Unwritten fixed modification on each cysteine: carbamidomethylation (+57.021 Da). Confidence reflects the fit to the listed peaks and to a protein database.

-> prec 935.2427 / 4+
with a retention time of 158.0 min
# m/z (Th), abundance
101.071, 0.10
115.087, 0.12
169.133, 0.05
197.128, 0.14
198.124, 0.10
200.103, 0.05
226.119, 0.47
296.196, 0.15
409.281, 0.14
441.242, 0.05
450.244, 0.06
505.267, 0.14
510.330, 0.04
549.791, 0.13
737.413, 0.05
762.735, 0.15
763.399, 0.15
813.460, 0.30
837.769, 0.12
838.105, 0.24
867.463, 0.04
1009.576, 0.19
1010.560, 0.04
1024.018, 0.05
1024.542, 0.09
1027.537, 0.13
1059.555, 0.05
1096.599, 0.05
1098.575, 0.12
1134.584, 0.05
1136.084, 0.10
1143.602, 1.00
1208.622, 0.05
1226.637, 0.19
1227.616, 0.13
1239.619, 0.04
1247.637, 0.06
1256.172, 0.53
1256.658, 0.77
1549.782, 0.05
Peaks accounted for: [(813.460, "y9"), (1009.576, "y11"), (1096.599, "y12"), (1549.782, "y17"), (867.463, "y19^2+"), (1024.018, "y22^2+"), (1059.555, "y23^2+"), (1143.602, "y25^2+"), (762.735, "y25^3+"), (1256.172, "y27^2+"), (837.769, "y27^3+"), (197.128, "b2"), (296.196, "b3"), (409.281, "b4"), (510.330, "b5"), (1027.537, "b11"), (1098.575, "b12"), (1226.637, "b13"), (1134.584, "y25-H2O^2+"), (1247.637, "y27-NH3^2+"), (737.413, "b8-H2O"), (1208.622, "b13-H2O"), (169.133, "a2"), (198.124, "internal-QP-CO"), (200.103, "internal-QA"), (226.119, "internal-QP"), (101.071, "imm(Q)"), (838.105, "y27^3+ isotope")]
Peptide candidates:
#1 PVVLTSGTGSQAQPQPAANQALAAGTHSSPVPGSIGVAGR selected as M+1 90%
Elemental formula: C159H262N50O54
Intensity explained: 72%
Source protein: Pumilio homolog 1 (PUM1, Q14671)
Measured neutral mass: 3736.942 Da (M+1 peak)
Order not shown by the fragments: P1-V2, S6-Q11, P14-Q15, P16-A17, N19-A21, L22-A23, A24-S28, P30-V31, P32-R40

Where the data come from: The analysed material came from Homo sapiens. Sample conditions: material: cell line; strain: OVCA433. Tandem mass spectra were obtained by HCD.